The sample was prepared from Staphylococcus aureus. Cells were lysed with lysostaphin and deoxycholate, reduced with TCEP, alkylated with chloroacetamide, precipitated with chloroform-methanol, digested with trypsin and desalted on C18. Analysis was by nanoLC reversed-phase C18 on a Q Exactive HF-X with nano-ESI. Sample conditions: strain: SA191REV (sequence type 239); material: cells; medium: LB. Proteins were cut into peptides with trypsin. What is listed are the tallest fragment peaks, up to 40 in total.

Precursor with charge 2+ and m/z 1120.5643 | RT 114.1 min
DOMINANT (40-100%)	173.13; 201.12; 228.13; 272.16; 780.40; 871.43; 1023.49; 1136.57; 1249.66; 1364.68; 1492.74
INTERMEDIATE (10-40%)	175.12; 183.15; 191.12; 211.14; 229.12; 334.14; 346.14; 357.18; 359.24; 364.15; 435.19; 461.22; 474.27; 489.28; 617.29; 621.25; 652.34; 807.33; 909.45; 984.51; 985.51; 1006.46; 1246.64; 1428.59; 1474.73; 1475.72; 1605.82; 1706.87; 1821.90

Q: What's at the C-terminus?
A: R, arginine.

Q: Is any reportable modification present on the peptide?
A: No modifications to list.

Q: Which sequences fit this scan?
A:
* SLAFDTIQDILNEGAYSNLR (99%)

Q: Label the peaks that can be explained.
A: 173.13: a2 | 175.12: y1 | 201.12: b2 | 228.13: internal-LN | 229.12: internal-DI | 272.16: b3 | 334.14: internal-AFD | 346.14: internal-FDT-18 | 357.18: internal-IQD | 364.15: internal-FDT | 435.19: internal-AFDT | 489.28: y4 | 617.29: b6-18 | 652.34: y5 | 780.40: y7 | 909.45: y8 | 1006.46: y9-17 | 1023.49: y9 | 1136.57: y10 | 1249.66: y11 | 1364.68: y12 | 1474.73: y13-18 | 1475.72: y13-17 | 1492.74: y13 | 1605.82: y14 | 1706.87: y15 | 1821.90: y16

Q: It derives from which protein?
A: 16S rRNA (cytosine(967)-C(5))-methyltransferase (rsmB, A0AAJ4YXH3), residues 7 to 26; number of other genes with the same peptide: 5.

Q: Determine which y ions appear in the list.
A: y1, y4, y5, y7, y8, y9, y10, y11, y12, y13, y14, y15 and y16.